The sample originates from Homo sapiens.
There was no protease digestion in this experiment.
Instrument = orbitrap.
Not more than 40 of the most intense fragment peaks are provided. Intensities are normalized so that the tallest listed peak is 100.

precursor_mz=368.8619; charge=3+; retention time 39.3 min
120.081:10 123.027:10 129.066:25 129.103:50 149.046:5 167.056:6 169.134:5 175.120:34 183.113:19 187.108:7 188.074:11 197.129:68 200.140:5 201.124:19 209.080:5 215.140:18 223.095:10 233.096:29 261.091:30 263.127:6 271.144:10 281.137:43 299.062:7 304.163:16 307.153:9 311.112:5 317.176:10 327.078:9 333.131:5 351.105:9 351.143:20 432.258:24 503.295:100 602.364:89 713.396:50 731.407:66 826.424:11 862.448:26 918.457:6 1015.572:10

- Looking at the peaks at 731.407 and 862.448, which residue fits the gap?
  Observed difference: 131.041. Matching residue: methionine (M). Residue mass: 131.040.

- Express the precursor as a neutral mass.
  Using (m/z − 1.00728) × 3, the mass is 1103.564 Da.

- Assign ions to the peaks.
  175.120 is y(1), 304.163 is y(2), 432.258 is y(3), 503.295 is y(4), 602.364 is y(5), 731.407 is y(6), 862.448 is y(7), 713.396 is y(6)-H2O, 215.140 is a(2), 200.140 is int. AK, 233.096 is int. ME-CO, 261.091 is int. ME

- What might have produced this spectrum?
  * EIMEVAKER (secure)

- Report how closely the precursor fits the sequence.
  Expected m/z 368.8621; deviation -0.6 ppm.